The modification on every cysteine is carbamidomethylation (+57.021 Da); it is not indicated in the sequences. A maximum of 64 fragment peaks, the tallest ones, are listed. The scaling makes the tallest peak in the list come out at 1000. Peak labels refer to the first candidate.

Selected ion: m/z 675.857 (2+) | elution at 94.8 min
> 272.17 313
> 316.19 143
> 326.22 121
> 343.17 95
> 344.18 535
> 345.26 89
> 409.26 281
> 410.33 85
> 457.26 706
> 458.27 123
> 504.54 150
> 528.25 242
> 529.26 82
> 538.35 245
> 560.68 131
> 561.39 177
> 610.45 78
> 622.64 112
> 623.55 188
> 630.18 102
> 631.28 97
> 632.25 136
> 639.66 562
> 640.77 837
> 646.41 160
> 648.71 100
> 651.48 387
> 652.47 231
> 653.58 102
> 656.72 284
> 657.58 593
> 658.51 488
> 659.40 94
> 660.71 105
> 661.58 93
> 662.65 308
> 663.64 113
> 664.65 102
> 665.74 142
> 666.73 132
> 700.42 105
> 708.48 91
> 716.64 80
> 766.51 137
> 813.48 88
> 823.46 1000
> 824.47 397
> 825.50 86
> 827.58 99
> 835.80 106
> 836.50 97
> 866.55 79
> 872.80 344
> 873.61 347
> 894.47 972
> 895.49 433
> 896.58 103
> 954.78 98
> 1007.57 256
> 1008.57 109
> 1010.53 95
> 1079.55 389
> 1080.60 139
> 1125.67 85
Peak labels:
  272.17 y(2)
  409.26 y(3)
  538.35 y(4)
  651.48 y(5)
  766.51 y(6)
  823.46 y(7)
  894.47 y(8)
  1007.57 y(9)
  504.54 y(9)²⁺
  344.18 b(3)
  457.26 b(4)
  528.25 b(5)
  700.42 b(7)
  813.48 b(8)
  1079.55 b(10)
  326.22 b(3)-H2O
  316.19 a(3)
  410.33 y(3) M+1
  458.27 b(4) M+1
  529.26 b(5) M+1
  824.47 y(7) M+1
  895.49 y(8) M+1
  1008.57 y(9) M+1
  1080.60 b(10) M+1
Sequence: [+27.9949]-TTLLAGDIEHPR - 90%
Molecular formula: C58H95N17O20 | From protein: Prolow-density lipoprotein receptor-related protein 1 (LRP1, Q07954) | Position in protein: 1379-1390 | Residues the ladder does not order: T1-L3, P11-R12

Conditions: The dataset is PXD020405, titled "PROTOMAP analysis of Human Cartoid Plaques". The sample material stems from Homo sapiens. Recorded for this sample: material: carotid atherosclerotic plaque tissue; clinical group: carotid atherosclerosis; method: SDS-PAGE in-gel tryptic digest, label-free LC-MS/MS; fraction: gel band 1. The enzyme used for digestion was trypsin. The fragmentation method was CID. Fragment tolerance: 0.5 m/z.